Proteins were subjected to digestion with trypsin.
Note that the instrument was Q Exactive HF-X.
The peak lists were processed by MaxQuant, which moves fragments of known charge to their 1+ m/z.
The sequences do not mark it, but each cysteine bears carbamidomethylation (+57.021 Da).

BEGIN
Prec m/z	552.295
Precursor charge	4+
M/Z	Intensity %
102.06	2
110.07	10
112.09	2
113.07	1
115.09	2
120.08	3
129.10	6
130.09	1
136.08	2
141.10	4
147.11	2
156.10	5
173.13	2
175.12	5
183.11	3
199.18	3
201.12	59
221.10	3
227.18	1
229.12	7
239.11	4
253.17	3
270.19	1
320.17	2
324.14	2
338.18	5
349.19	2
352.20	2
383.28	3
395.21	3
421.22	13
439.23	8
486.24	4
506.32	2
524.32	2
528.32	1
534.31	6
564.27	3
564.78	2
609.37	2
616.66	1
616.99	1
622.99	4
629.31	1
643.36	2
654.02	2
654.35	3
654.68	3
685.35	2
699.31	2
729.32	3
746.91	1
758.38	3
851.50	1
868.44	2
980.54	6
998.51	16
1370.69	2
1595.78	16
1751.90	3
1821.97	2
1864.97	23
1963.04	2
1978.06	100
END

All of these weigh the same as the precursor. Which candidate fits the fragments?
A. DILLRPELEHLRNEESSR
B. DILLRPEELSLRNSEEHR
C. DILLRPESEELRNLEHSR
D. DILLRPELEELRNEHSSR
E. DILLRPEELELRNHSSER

D

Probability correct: 99%
Identified fragments: 102.06 -> imm(E), 110.07 -> imm(H), 112.09 -> imm(R-NH3), 175.12 -> y1, 199.18 -> IL-CO internal, 201.12 -> a2, 227.18 -> IL internal, 229.12 -> b2, 349.19 -> y3, 486.24 -> y4, 564.27 -> y9^2, 685.35 -> y11^2, 729.32 -> y6, 998.51 -> y8, 1595.78 -> y13, 1751.90 -> y14, 1864.97 -> y15, 1978.06 -> y16